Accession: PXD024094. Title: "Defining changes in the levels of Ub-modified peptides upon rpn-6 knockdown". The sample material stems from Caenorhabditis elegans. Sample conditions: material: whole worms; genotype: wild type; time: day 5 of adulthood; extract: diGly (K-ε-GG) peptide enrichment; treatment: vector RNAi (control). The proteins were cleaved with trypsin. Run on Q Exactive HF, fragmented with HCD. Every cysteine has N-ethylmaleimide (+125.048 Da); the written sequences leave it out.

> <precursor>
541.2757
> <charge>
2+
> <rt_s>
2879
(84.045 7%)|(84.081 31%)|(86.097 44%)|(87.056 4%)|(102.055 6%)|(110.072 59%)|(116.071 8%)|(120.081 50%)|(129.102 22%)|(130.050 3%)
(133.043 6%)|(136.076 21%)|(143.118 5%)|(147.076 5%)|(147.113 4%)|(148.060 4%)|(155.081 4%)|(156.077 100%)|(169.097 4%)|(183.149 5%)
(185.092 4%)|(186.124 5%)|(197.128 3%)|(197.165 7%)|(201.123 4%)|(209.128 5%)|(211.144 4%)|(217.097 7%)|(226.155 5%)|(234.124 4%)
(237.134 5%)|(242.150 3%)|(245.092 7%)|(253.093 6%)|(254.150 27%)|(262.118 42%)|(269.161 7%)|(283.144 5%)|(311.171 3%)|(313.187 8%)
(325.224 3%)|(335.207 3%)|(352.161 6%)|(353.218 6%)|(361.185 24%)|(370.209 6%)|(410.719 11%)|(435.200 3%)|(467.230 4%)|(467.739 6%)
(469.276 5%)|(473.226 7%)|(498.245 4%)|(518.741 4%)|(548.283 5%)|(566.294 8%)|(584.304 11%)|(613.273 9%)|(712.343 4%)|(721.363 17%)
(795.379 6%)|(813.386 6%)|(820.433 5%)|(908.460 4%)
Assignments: 156.077 [y1 +H], 269.161 [y2 +L], 370.209 [y3 +T], 469.276 [y4 +V], 584.304 [y5 +D], 721.363 [y6 +H], 820.433 [y7 +V], 410.719 [y7 2+], 467.739 [y8 2+ +N], 262.118 [b2 +FN], 361.185 [b3 +V], 498.245 [b4 +H], 613.273 [b5 +D], 712.343 [b6 +V], 813.386 [b7 +T], 566.294 [y5-H2O], 245.092 [b2-NH3], 795.379 [b7-H2O], 908.460 [b8-H2O], 234.124 [a2], 201.123 [VT internal], 237.134 [VH internal], 253.093 [HD internal], 352.161 [VHD internal], 86.097 [L/I immonium], 87.056 [N immonium], 110.072 [H immonium], 120.081 [F immonium]
Interpretation: FNVHDVTLH
Estimated confidence: 99%
Lower-ranked matches: none found
Formula: C49H72N14O14; Precursor mass error: +1.5 ppm; Share of listed intensity explained: 64%; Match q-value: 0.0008; Measured neutral mass: 1080.537 Da; Residues the ladder does not order: none